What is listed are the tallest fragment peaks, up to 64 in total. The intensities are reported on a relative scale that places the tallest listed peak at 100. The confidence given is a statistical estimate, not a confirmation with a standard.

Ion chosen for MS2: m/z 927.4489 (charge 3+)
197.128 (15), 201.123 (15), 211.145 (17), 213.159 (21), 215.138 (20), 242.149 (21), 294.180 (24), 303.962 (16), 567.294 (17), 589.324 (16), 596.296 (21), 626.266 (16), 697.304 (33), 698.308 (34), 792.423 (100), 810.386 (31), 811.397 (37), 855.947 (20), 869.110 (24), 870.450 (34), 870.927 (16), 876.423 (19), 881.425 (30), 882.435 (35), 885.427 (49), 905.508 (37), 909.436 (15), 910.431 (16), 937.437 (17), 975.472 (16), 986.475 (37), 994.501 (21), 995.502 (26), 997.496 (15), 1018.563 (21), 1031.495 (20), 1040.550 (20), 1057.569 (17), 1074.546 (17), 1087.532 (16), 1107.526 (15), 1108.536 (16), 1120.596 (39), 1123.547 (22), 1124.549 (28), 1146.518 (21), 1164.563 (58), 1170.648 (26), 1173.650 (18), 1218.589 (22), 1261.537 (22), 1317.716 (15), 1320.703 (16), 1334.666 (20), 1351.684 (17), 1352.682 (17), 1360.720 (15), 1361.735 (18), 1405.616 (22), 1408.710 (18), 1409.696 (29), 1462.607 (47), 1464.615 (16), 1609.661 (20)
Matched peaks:
| m/z | ion |
|---|---|
| 294.18 | y2 +FK |
| 567.29 | y4 +C[+57.0215]L |
| 885.43 | y7 +GNF |
| 986.48 | y8 +T |
| 1146.52 | y9 +C[+57.0215] |
| 1261.54 | y10 +D |
| 1462.61 | y13 +GGS |
| 1609.66 | y14 +F |
| 1107.53 | b21²⁺ |
| 211.15 | b2-NH3 |
| 1040.55 | b10-H2O |
Rank 1: VKAVLTSQ[+0.9840]ETLFGGSDC[+57.0215]TGNFC[+57.0215]LFK - 0.45 / VKAVLTSQETLFGGSDC[+57.0215]TGNFC[+57.0215]LFK at M+1 - 0.35

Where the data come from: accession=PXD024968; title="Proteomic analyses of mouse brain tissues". Species: Mus musculus. The protease here was trypsin. The measurements used Q Exactive HF as the mass spectrometer and HCD for fragmentation.